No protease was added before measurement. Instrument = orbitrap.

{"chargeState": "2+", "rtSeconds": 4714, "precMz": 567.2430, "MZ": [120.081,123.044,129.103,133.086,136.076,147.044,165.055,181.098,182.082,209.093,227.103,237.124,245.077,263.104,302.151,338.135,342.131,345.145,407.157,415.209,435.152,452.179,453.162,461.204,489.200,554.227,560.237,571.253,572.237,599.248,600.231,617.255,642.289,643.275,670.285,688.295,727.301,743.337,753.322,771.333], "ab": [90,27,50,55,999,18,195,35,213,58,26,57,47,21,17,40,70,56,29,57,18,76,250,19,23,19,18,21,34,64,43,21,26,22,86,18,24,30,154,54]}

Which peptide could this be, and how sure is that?
#1 QPEDFATYY | 0.99

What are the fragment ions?
y1 (182.082), y2 (345.145), b5 (617.255), b6 (688.295), b2-NH3 (209.093), b3-NH3 (338.135), b4-H2O (452.179), b4-NH3 (453.162), b5-H2O (599.248), b5-NH3 (600.231), b6-H2O (670.285), b7-H2O (771.333), int PE (227.103), int ED (245.077), int DF (263.104), int PED (342.131), int PEDF (489.200), int PEDFA (560.237), Imm-F (120.081), Imm-Y (136.076)

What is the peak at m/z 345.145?
At m/z 345.145 the ion is y2, which denotes the last 2 residues (YY), charge 1+.

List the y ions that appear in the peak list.
y1 and y2.